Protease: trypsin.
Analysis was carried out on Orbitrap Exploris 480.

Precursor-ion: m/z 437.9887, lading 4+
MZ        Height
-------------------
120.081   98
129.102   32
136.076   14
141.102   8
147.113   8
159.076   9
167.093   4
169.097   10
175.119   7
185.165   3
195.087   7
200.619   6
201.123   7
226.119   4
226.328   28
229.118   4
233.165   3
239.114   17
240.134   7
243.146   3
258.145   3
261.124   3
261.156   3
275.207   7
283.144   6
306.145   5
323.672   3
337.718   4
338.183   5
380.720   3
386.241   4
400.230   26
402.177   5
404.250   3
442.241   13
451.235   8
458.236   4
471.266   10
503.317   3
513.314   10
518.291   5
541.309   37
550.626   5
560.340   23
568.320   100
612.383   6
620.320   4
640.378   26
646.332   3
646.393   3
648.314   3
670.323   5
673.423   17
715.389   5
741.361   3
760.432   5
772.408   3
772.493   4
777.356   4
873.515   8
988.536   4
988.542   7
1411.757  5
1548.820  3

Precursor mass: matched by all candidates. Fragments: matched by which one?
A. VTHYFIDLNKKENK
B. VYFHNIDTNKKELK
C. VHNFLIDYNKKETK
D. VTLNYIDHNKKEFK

Choose A, VTHYFIDLNKKENK.

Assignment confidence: confident
Interpreted peaks: 120.081 (imm. F) | 129.102 (y1-18) | 136.076 (imm. Y) | 147.113 (y1) | 201.123 (b2) | 243.146 (y2-18) | 261.156 (y2) | 338.183 (b3) | 380.720 (y6^2+) | 386.241 (internal KKE) | 402.177 (internal THY) | 518.291 (y4) | 550.626 (y13^3+) | 620.320 (a5) | 646.393 (y5) | 648.314 (b5) | 760.432 (y6) | 873.515 (y7) | 988.542 (y8) | 1411.757 (y11) | 1548.820 (y12)
Probable second peptide in the scan: GRDIVVLGVEKK (3+), giving 275.207 (y2) | 404.250 (y3) | 442.241 (b4) | 503.317 (y4) | 541.309 (b5) | 560.340 (y5) | 640.378 (b6) | 673.423 (y6) | 772.493 (y7)